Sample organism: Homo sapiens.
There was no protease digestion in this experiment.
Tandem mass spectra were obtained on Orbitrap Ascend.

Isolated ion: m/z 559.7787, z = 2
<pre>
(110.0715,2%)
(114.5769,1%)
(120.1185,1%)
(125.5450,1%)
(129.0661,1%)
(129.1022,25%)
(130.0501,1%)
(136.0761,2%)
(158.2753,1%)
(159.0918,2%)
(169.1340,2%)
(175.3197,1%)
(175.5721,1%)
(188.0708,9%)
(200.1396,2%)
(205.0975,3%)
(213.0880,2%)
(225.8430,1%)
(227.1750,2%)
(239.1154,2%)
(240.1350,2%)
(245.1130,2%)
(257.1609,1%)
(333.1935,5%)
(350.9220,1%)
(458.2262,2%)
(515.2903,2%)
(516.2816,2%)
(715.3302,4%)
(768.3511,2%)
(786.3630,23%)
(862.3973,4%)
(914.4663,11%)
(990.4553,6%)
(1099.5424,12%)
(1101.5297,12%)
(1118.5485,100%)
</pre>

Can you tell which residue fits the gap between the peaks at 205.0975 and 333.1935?
A gap of 128.0960 fits lysine (K), residue mass 128.0950.

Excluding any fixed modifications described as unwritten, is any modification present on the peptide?
None.

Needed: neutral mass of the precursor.
1117.543 Da, calculated as (m/z − 1.00728) × 2.

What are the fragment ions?
y1 +W 205.0975, y2 +K 333.1935, y7 862.3973, y8 +Q 990.4553, b2 +KQ 257.1609, b6 715.3302, b7 +A 786.3630, b8 +K 914.4663, b2-NH3 240.1350, b7-H2O 768.3511, precursor 1118.5485, immonium W 159.0918

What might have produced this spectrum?
1) KQEEEAAKW | 0.99